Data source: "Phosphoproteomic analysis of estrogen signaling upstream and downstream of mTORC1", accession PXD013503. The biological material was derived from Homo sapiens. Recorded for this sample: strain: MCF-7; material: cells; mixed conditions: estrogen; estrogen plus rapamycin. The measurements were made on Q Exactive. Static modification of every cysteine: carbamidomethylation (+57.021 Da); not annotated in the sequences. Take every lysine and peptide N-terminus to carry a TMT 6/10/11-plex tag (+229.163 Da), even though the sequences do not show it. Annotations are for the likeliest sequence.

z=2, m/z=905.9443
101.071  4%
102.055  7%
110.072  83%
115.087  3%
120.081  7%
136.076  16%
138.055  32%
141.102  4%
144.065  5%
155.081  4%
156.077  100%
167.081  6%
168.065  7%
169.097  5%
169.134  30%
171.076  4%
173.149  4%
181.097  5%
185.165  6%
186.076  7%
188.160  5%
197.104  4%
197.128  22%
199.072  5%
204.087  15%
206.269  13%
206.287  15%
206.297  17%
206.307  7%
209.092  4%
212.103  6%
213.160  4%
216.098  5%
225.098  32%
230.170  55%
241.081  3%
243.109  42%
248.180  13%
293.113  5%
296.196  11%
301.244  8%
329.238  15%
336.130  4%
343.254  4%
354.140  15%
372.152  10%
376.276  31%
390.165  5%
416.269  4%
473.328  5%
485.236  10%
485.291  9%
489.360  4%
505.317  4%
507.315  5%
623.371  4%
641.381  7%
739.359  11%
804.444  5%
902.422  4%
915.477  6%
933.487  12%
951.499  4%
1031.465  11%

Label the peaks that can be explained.
102.055 → E immonium
110.072 → H immonium
136.076 → Y immonium
156.077 → y1
169.134 → int(PV-CO)
185.165 → int(VI-CO)
197.128 → int(PV)
213.160 → int(VI)
225.098 → y2-H2O
230.170 → whole tag
243.109 → y2
293.113 → int(YE)
296.196 → int(PVV)
301.244 → a1
329.238 → b1
354.140 → y3-H2O
372.152 → y3
390.165 → int(YEP)
416.269 → b2
485.236 → y4
485.291 → b3-H3PO4
641.381 → b5-H3PO4
739.359 → b5
804.444 → b6-H3PO4
902.422 → b6
933.487 → b7-H3PO4
1031.465 → b7

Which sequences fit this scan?
#1 VSS[Phospho]GVYEPVVIESH, probability 0.95

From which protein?
Early estrogen-induced gene 1 protein (EEIG1, Q5T9C2), residues 371 to 384.

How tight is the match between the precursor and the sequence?
A theoretical m/z of 905.9449 puts the error at -0.7 ppm.